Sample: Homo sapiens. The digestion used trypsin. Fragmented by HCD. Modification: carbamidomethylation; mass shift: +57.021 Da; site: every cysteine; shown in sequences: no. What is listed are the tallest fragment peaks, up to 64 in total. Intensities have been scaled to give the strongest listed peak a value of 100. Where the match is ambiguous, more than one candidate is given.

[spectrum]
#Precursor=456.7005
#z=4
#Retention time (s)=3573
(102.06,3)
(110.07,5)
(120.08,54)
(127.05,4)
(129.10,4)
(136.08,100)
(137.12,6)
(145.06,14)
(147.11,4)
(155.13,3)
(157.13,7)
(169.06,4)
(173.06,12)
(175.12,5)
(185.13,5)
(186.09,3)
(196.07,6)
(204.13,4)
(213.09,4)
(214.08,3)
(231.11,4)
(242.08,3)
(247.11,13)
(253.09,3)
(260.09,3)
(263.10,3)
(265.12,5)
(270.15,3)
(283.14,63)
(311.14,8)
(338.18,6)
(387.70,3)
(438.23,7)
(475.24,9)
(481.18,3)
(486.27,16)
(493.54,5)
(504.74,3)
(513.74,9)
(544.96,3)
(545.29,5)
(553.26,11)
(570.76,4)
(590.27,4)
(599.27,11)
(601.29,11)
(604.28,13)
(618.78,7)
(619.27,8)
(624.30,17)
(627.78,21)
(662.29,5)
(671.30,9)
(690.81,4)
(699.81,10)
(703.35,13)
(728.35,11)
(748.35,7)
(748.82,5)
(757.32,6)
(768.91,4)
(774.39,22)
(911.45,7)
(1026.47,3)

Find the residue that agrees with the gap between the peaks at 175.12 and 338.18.
The interval measures 163.06 and matches tyrosine (Y), residue mass 163.06.

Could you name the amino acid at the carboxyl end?
R, arginine.

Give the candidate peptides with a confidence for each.
YFDGSGGNN[+0.9840]HAVEHYR
Match confidence: highly likely

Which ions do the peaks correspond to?
immonium Y at 136.08 | a2 at 283.14 | immonium F at 120.08 | y6 at 774.39 | y11^2 at 627.78 | int(GS) at 145.06 | y4 at 604.28 | y5 at 703.35 | int(DG) at 173.06 | y10^2 at 599.27 | y13^2 at 699.81 | y12^2 at 671.30 | y8^2 at 513.74 | y3 at 475.24 | b2 at 311.14 | y11-NH3^2 at 619.27 | y11-H2O^2 at 618.78 | y7 at 911.45 | y2 at 338.18 | y14^2 at 757.32 | y1 at 175.12 | immonium H at 110.07 | y12-H2O^2 at 662.29 | y13-H2O^2 at 690.81 | y9^2 at 570.76 | int(GS-H2O) at 127.05 | y10-H2O^2 at 590.27 | int(FD) at 263.10 | int(DGS) at 260.09 | int(DGS-H2O) at 242.08 | int(N[+0.9840]H) at 253.09 | y8-H2O^2 at 504.74 | immonium E at 102.06 | y6^2 at 387.70 | y8 at 1026.47

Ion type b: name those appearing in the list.
b2.

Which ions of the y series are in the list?
y1, y2, y3, y4, y5, y6, y7, y8, y9, y10, y11, y12, y13 and y14.